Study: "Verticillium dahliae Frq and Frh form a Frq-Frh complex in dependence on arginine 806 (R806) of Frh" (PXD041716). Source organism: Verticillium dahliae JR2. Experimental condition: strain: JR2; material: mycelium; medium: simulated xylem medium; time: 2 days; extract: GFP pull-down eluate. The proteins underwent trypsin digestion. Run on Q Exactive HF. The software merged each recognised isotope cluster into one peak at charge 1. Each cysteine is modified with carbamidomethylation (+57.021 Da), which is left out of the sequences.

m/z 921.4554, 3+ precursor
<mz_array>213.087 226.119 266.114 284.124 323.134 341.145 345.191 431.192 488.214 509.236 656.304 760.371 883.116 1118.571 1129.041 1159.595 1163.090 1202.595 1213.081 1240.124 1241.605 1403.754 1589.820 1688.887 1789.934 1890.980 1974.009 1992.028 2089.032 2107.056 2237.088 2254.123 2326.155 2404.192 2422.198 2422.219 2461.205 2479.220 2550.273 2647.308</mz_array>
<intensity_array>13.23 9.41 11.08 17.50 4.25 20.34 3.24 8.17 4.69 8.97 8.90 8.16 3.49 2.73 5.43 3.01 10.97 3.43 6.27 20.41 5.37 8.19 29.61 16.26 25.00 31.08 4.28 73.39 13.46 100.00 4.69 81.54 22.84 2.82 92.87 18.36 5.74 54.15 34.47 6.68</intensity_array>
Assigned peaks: 760.37 y6 | 1403.75 y11 | 1589.82 y13 +GE | 1688.89 y14 +V | 1789.93 y15 +T | 1890.98 y16 +T | 1992.03 y17 +T | 2107.06 y18 +D | 2254.12 y19 +F | 1163.09 y20++ +A | 2422.22 y21 +P | 2479.22 y22 +G | 1240.12 y22++ | 2550.27 y23 +A | 2647.31 y24 +P | 883.12 y24+++ | 213.09 b2 +DP | 284.12 b3 +A | 341.15 b4 +G | 509.24 b6 +PA | 656.30 b7 +F | 1159.60 y9-NH3 | 1974.01 y17-H2O | 2089.03 y18-H2O | 2237.09 y19-NH3 | 1118.57 y19-H2O++ | 2404.19 y21-H2O | 2461.21 y22-H2O | 266.11 b3-H2O | 323.13 b4-H2O | 226.12 int. PAG | 431.19 int. PAFD
Candidates:
#1 DPAGPAFDTTTVGENIIFRPSTNWR - 99%
Mods: none; Precursor error: -0.6 ppm; Intensity explained: 82%; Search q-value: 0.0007; From protein: Eukaryotic translation initiation factor 3 subunit G (TIF35, A0A2J8CSD4); Location: 84-108